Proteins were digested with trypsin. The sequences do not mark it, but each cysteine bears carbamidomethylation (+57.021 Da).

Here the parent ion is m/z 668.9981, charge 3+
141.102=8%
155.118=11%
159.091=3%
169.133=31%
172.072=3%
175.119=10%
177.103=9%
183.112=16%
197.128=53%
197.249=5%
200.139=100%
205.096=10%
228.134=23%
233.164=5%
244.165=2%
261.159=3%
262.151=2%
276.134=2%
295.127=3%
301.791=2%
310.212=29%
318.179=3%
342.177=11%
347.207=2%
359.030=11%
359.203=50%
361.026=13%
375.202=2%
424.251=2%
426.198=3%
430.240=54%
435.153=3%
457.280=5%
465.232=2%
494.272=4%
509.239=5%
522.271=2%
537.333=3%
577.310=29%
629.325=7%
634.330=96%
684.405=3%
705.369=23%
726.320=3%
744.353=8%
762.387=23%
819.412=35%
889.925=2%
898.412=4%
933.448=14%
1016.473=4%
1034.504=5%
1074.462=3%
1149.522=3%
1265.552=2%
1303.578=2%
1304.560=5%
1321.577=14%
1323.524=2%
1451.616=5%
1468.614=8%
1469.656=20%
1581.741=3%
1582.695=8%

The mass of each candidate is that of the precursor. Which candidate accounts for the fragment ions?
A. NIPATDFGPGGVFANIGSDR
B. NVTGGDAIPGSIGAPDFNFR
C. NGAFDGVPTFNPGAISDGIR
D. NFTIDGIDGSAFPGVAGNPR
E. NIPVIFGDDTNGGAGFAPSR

Answer E: NIPVIFGDDTNGGAGFAPSR.

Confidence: very strong
What each peak is:
  175.119 y1 +R
  262.151 y2 +S
  359.203 y3 +P
  430.240 y4 +A
  577.310 y5 +F
  634.330 y6 +G
  705.369 y7 +A
  762.387 y8 +G
  819.412 y9 +G
  933.448 y10 +N
  1034.504 y11 +T
  1149.522 y12 +D
  1321.577 y14 +GD
  1581.741 y16 +IF
  228.134 b2 +NI
  424.251 b4 +PV
  537.333 b5 +I
  684.405 b6 +F
  342.177 y3-NH3
  1016.473 y11-H2O
  509.239 y11-NH3^2+
  1303.578 y14-H2O
  1304.560 y14-NH3
  1451.616 y15-NH3
  726.320 y15-NH3^2+
  200.139 a2
  169.133 int PV-CO
  172.072 int NG
  177.103 int FG-CO
  197.128 int PV
  205.096 int FG
  233.164 int IF-CO
  261.159 int IF
  276.134 int AGF
  310.212 int IPV
  318.179 int IFG
  435.153 int FGDD
  457.280 int PVIF
  629.325 int PVIFGD